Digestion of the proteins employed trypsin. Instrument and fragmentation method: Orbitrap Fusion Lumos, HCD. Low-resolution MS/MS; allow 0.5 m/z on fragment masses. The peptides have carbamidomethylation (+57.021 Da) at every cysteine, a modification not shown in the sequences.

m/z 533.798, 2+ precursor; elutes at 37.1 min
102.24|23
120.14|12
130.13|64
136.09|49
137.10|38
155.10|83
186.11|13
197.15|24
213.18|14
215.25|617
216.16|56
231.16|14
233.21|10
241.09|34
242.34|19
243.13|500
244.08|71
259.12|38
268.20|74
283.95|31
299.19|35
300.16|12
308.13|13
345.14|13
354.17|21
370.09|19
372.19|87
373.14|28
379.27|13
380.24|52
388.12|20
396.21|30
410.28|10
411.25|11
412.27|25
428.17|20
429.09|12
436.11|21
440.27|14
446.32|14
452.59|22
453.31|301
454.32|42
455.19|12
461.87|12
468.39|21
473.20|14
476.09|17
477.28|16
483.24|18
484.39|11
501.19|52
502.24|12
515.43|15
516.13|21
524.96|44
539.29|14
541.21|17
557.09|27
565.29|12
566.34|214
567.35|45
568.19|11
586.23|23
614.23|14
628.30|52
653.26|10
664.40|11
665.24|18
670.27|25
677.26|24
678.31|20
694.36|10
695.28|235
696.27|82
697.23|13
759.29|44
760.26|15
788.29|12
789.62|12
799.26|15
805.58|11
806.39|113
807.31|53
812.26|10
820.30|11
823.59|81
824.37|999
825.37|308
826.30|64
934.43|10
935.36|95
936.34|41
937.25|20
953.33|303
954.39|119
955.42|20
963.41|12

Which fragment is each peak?
155.10  y1
215.25  a2
243.13  b2
268.20  y2
354.17  b3-H2O
372.19  b3
373.14  b3 isotope
396.21  y3
453.31  y4
454.32  y4 isotope
501.19  b4
502.24  b4 isotope
524.96  precursor-H2O 2+
566.34  y5
567.35  y5 isotope
586.23  a5
695.28  y6
696.27  y6 isotope
806.39  y7-H2O
824.37  y7
825.37  y7 isotope
953.33  y8
954.39  y8 isotope

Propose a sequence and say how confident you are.
LEEELGQLK(+8)
Conf.: 0.99
Lower-ranked matches: none in contention

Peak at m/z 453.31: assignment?
The ion observed at m/z 453.31 is y4. It represents the last 4 residues (GQLK), charge 1+.